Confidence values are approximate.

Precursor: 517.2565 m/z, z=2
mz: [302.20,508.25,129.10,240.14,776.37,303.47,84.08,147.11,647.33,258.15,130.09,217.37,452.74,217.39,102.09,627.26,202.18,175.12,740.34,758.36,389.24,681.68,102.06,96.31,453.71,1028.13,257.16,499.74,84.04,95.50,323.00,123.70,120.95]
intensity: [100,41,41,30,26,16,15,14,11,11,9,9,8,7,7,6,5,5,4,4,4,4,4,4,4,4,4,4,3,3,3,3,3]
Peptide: EKEEELEK [99%]
Modifications: none; Mass error: +0.9 ppm; Matched intensity: 55%; Bond coverage: 6 of 7; From protein: Proteasome subunit alpha type-7-1 (Prosalpha4, P22769); Residues whose order the peaks leave open: none
Fragment annotation: parent-H2O++ (508.25), y1-H2O+ (129.10), b2-H2O+ (240.14), y6+ (776.37), imm. K-NH3 (84.08), y1+ (147.11), y5+ (647.33), b2+ (258.15), y1-NH3+ (130.09), y7++ (452.74), b5-H2O+ (627.26), b6+ (758.36), y3+ (389.24), a1+ (102.06), imm. E-H2O (84.04)

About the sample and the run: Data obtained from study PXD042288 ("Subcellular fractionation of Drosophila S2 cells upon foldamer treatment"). Origin (species): Drosophila melanogaster. Sample details: material: cultured cells; medium: Schneider's Drosophila medium; time: 48 h. Digestion enzyme: trypsin. The mass spectrometer used was Q Exactive HF, with HCD as the fragmentation method.